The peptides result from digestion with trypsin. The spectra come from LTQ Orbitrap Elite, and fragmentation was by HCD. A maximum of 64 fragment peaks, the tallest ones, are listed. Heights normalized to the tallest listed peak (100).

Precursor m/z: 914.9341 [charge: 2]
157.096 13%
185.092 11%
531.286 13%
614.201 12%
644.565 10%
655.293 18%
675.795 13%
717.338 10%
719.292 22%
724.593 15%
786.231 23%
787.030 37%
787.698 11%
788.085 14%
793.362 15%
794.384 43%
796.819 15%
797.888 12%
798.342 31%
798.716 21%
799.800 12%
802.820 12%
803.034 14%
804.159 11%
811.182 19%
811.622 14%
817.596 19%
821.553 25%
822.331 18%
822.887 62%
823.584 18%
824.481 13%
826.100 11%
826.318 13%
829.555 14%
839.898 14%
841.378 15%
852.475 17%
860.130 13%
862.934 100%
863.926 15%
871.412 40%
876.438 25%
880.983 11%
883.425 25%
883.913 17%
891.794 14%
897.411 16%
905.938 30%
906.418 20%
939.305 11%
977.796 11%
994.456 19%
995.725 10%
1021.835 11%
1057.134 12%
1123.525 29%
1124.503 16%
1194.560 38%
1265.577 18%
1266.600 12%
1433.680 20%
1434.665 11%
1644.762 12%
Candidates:
1) SPGPGPAAAETTSSSPTTGR, probability 0.90
Mods: none; Calculated mass: 1827.8599 Da; Mass error: -3.4 ppm; Cleavages seen: 10 of 19; Neutral mass: 1827.854 Da; Order not fixed by the main ion series: P4-G5, P6-A7, T11-S13, P16-R20
Annotated peaks: 531.286 = y(5); 994.456 = y(10); 1123.525 = y(11); 1194.560 = y(12); 1265.577 = y(13); 1433.680 = y(15); 717.338 = y(15)++; 794.384 = y(17)++; 1644.762 = y(18); 822.887 = y(18)++; 871.412 = y(19)++; 185.092 = b(2); 1124.503 = b(13); 157.096 = a(2); 905.938 = precursor-H2O++; 906.418 = precursor-NH3++